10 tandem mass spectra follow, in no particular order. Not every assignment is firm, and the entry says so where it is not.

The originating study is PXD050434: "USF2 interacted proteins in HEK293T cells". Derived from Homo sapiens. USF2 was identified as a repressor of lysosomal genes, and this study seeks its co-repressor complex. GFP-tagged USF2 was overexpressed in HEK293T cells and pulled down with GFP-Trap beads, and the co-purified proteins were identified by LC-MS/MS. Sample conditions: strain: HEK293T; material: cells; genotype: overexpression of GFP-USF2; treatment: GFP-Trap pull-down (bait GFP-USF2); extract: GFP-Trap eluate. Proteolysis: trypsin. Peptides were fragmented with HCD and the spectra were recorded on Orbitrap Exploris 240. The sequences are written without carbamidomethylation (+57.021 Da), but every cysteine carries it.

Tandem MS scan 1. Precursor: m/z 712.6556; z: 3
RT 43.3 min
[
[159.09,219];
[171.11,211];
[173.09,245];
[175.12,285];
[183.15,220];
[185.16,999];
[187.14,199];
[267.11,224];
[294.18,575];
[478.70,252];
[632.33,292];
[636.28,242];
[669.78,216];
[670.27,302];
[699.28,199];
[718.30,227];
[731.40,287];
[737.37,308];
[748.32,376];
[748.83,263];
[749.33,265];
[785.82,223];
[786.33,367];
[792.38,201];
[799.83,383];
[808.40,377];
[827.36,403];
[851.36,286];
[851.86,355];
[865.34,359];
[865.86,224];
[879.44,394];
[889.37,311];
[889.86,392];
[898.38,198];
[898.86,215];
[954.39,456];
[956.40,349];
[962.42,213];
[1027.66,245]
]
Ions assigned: 294.18 y2 +FK | 748.32 y12 2+ | 898.38 y15 2+ +QGD | 962.42 y16 2+ +Q | 889.37 y15-H2O 2+ | 889.86 y15-NH3 2+ | 737.37 b7-NH3 | 185.16 a2
Sequences that fit:
#1 VLQQGDIGECAEPYMIFK with a potassium ion in place of a proton (+37.956 Da) (unlocalised), 30%
#2 something else, 70%

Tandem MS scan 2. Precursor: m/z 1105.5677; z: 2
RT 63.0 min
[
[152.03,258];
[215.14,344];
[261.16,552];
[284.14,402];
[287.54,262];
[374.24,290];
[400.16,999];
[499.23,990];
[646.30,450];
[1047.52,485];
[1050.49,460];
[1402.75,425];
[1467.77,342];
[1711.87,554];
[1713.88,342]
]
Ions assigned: 261.16 y2 +NK | 374.24 y3 +L | 1047.52 y10 | 1711.87 y15 | 400.16 b3 +N[Deamidated]FH | 499.23 b4 +V | 646.30 b5 +F | 1050.49 b8 +YQL
Sequences that fit:
#1 N[Deamidated]FHVFYQLLSGASEELLNK, 85%
#2 something else, 15%
PTMs: deamidation on N1; Monoisotopic mass: 2209.1055 Da; Backbone bonds with an ion: 7 of 18; Species: Homo sapiens; Order not shown by the fragments: N1-H3, Y6-L8, S10-L16, N18-K19

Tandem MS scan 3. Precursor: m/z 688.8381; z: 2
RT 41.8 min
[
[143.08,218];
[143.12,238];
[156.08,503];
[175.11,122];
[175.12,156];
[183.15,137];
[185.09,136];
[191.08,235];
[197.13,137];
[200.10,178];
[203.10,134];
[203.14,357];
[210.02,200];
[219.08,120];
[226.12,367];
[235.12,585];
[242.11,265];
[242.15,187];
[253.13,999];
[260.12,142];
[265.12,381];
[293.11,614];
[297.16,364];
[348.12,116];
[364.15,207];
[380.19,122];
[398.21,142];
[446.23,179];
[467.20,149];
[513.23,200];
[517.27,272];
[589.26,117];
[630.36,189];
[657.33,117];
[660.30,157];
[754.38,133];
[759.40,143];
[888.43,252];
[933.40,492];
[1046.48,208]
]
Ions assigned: 203.14 y2 +AL | 293.11 b2 +YE | 364.15 b3 +A | 589.26 b5 +PQ | 660.30 b6 +A | 933.40 b9 +TDG | 1046.48 b10 +L | 242.15 y3-H2O | 265.12 a2 | 200.10 int AGA | 297.16 int APQ | 398.21 int PQAT | 513.23 int PQATD
Sequences that fit:
#1 YEAPQATDGLAGAL, 99%
PTMs: none; Monoisotopic mass: 1375.6620 Da; Backbone bonds with an ion: 7 of 13; Species: Homo sapiens; Cleavage: one end was not made by the enzyme; Order not shown by the fragments: Y1-E2, P4-Q5, T7-G9, A11-G12, A13-L14

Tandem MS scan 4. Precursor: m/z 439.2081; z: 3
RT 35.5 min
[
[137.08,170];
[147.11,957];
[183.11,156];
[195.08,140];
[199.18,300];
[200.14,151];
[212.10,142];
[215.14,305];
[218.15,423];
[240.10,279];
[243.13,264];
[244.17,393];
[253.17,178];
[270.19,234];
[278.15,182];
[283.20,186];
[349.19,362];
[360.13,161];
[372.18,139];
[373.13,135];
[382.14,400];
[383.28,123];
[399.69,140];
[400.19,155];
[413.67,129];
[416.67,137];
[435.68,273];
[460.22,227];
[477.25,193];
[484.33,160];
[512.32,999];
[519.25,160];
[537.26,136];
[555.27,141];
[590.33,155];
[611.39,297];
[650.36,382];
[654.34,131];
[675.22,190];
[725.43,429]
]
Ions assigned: 147.11 y1 +K | 218.15 y2 +A | 555.27 y5 +E[Cation:Al]AL | 654.34 y6 +V | 200.14 y2-H2O | 537.26 y5-H2O | 240.10 b2-H2O
Sequences that fit:
#1 EQADFAVEALAK plus an aluminium ion in place of three protons (+23.958 Da), site not determined, 40%
#2 something else, 60%

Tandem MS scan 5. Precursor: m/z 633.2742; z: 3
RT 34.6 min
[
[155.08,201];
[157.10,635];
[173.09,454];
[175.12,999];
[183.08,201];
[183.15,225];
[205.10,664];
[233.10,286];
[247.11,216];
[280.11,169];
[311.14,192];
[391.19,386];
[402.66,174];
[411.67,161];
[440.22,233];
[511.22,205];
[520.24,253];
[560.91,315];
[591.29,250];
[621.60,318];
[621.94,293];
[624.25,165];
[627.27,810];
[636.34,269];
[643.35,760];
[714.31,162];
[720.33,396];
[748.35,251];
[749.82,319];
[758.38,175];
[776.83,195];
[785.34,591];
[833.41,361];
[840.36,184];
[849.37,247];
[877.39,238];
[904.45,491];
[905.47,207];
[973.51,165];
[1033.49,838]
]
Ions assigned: 175.12 y1 +R | 391.19 y3 +SE | 520.24 y4 +E | 748.35 y6 +DL | 877.39 y7 +E | 714.31 y12 2+ | 749.82 y13 2+ +A | 785.34 y14 2+ +A | 849.37 y15 2+ +Q | 776.83 y14-NH3 2+ | 840.36 y15-H2O 2+ | 183.08 b2-H2O | 311.14 b3-H2O | 173.09 a2 | 627.27 parent-H2O 3+
Sequences that fit:
#1 EAQAALAEAQEDLESER + a calcium ion in place of two protons (+37.947 Da) (site open), 90%
Species: Homo sapiens

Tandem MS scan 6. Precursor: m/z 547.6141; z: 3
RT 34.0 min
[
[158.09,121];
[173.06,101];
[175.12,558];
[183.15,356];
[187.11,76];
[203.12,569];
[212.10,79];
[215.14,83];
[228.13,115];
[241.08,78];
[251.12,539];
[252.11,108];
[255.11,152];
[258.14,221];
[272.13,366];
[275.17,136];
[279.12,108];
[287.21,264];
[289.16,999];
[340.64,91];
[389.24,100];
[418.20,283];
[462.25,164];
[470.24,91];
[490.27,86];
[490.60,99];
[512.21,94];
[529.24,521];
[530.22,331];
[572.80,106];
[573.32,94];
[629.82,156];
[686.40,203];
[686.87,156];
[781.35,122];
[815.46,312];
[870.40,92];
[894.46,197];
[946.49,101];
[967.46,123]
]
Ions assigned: 389.24 y3 +LEK | 894.46 y7 | 572.80 y9 2+ +HI | 629.82 y11 2+ +GG | 490.27 y13 3+ +PI | 173.06 b2 +GD | 258.14 y2-H2O | 490.60 y13 3+ 13C
Sequences that fit:
#1 GDPIGGHIN[Deamidated]NYLLEK, 40%
#2 GDPIGGHINN[Deamidated]YLLEK, 35%
#3 something else, 25%
These differ only in where the modification sits.

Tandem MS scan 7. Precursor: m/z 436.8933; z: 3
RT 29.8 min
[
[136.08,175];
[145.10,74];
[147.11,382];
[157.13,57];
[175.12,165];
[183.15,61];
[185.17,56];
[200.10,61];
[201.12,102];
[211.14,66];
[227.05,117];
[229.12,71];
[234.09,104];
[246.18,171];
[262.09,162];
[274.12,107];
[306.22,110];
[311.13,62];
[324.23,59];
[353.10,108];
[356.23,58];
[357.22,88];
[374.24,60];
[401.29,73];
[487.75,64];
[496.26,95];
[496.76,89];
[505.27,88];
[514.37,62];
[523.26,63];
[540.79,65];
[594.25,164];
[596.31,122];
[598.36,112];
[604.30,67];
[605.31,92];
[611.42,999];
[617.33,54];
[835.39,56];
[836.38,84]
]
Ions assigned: 147.11 y1 +K | 246.18 y2 +V | 374.24 y3 +Q | 505.27 y8 2+ | 540.79 y9 2+ +A | 605.31 y10 2+ +E | 229.12 b2 +VE | 356.23 y3-H2O | 357.22 y3-NH3 | 496.26 y8-H2O 2+ | 496.76 y8-NH3 2+ | 596.31 y10-H2O 2+ | 201.12 a2
Sequences that fit:
#1 VEAQLQELQVK + an aluminium ion in place of three protons (+23.958 Da) (site open), 90%
Species: Homo sapiens

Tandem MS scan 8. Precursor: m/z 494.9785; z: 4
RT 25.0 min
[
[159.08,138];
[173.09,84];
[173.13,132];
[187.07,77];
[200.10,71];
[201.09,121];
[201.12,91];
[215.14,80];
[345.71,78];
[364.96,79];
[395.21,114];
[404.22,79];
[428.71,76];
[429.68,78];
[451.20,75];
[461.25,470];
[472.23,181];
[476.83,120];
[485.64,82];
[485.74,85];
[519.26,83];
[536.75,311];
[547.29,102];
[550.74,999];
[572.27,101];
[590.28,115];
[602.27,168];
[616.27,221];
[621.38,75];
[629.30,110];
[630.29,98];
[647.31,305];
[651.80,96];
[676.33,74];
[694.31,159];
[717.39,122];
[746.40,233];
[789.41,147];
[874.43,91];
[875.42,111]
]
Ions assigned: 404.22 y3 +TRQ | 461.25 y4 +G | 590.28 y5 +E | 647.31 y6 +G | 200.10 b2 +AQ | 550.74 b9 2+ | 616.27 b10 2+ +M | 694.31 b12 2+ +VG | 572.27 y5-H2O | 629.30 y6-H2O | 630.29 y6-NH3 | 159.08 int GT | 187.07 int GE
Sequences that fit:
#1 AQLQQHNLEMVGEGTRQ, carrying a calcium ion in place of two protons (+37.947 Da) at an undetermined site, 40%
#2 something else, 60%

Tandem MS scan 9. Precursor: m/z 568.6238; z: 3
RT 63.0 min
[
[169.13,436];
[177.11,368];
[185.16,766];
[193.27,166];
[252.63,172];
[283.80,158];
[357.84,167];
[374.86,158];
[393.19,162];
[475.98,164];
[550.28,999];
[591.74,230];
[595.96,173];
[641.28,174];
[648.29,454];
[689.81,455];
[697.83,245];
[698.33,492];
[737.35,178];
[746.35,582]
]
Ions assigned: 641.28 y10 2+ | 689.81 y11 2+ +P | 746.35 y12 2+ +I | 737.35 y12-H2O 2+ | 185.16 a2
Sequences that fit:
#1 IVIPNEESVVIYYK, carrying a calcium ion in place of two protons (+37.947 Da) at an undetermined site, 40%
#2 something else, 60%

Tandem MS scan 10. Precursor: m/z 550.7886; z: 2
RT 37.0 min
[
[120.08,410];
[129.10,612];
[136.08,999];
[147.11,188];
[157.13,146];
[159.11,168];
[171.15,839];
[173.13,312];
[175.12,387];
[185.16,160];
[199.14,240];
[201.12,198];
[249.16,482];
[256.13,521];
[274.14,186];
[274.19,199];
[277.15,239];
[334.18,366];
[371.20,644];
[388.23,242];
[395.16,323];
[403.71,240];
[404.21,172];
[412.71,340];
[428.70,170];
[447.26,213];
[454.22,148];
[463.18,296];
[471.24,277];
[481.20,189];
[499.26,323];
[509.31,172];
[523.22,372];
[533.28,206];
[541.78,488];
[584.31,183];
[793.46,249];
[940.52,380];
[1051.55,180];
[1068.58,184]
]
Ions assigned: 175.12 y1 +R | 274.19 y2 +V | 388.23 y3 +N | 412.71 y7 2+ | 277.15 b2 +YL | 334.18 b3 +G | 447.26 b4 +L | 371.20 y3-NH3 | 523.22 y4-H2O | 403.71 y7-H2O 2+ | 249.16 a2 | 541.78 parent-H2O 2+ | 136.08 imm(Y)
Sequences that fit:
#1 YLGLLENVR + an aluminium ion in place of three protons (+23.958 Da) (site open), 90%